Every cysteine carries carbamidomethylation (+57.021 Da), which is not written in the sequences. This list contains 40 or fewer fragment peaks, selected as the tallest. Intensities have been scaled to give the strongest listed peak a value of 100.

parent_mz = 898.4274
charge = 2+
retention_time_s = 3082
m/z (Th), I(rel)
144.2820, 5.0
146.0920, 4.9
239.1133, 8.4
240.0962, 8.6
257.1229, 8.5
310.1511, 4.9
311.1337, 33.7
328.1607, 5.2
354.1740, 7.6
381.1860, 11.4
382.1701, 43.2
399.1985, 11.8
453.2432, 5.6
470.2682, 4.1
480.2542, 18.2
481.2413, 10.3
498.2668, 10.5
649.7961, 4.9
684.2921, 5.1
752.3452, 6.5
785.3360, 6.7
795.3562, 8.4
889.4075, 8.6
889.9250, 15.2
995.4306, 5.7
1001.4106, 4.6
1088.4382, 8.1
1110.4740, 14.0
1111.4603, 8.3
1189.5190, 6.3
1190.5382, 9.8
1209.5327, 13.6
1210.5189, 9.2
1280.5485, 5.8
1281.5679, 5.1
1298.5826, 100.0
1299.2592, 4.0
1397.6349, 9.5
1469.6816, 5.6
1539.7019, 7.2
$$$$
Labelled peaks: 684.29 [y7], 785.34 [y8 +T], 1001.41 [y10 +SE], 1088.44 [y11 +S], 1298.58 [y13 +PL], 649.80 [y13++], 1397.63 [y14 +V], 1539.70 [y16 +AA], 257.12 [b2 +QQ], 328.16 [b3 +A], 399.20 [b4 +A], 498.27 [b5 +V], 239.11 [b2-H2O], 240.10 [b2-NH3], 310.15 [b3-H2O], 311.13 [b3-NH3], 381.19 [b4-H2O], 382.17 [b4-NH3], 480.25 [b5-H2O], 481.24 [b5-NH3], 795.36 [b16-H2O++], 470.27 [a5], 889.41 [p-H2O++], 889.93 [p-NH3++]
Candidate: QQAAVPLSSETHGGEDVA - 90%
Error: +1.0 ppm
Explained intensity: 75%
Bonds covered: 8 of 17
Peptide ends: one end was not made by the enzyme

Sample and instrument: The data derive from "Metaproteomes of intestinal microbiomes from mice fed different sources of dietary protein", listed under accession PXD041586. Sample details: strain: C57BL/6J; material: feces; treatment: 20% casein protein diet. Proteins were digested with trypsin. These are HCD spectra acquired on Q Exactive HF.